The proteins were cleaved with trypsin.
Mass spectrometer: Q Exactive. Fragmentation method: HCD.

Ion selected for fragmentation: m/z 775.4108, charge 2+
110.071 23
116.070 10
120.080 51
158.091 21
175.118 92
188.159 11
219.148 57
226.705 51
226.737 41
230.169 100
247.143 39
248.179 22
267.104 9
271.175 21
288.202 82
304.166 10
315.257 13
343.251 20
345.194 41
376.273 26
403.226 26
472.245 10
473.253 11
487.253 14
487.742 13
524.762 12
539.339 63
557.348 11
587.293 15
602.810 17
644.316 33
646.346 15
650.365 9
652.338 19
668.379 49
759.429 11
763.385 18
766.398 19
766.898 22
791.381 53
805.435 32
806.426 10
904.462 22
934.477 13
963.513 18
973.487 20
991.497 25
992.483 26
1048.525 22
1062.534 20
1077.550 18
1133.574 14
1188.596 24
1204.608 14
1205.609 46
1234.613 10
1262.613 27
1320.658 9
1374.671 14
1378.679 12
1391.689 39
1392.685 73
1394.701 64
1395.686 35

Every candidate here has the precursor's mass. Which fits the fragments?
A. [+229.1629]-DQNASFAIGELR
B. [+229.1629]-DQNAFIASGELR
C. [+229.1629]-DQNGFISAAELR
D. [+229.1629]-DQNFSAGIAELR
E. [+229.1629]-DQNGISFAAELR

(C)
Matched fragment ions of the b and y series: 12 for A, 11 for B, 17 for C, 11 for D and 13 for E.

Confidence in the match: very strong
Matched peaks: 230.169 = intact tag, 175.118 = y1+, 288.202 = y2+, 791.381 = b5+, 120.080 = imm. F, 1205.609 = y11+, 345.194 = b1+, 644.316 = b4+, 1262.613 = b10+, 991.497 = b7+, 1188.596 = y11-NH3+, 766.898 = prec-NH3++, 904.462 = b6+, 158.091 = y1-NH3+, 271.175 = y2-NH3+, 973.487 = b7-H2O+, 1062.534 = b8+, 766.398 = prec-H2O++, 1077.550 = y10+, 763.385 = a5+, 963.513 = y9+, 646.346 = y6+, 587.293 = b3+, 1133.574 = b9+, 473.253 = b2+, 759.429 = y7+, 1234.613 = a10+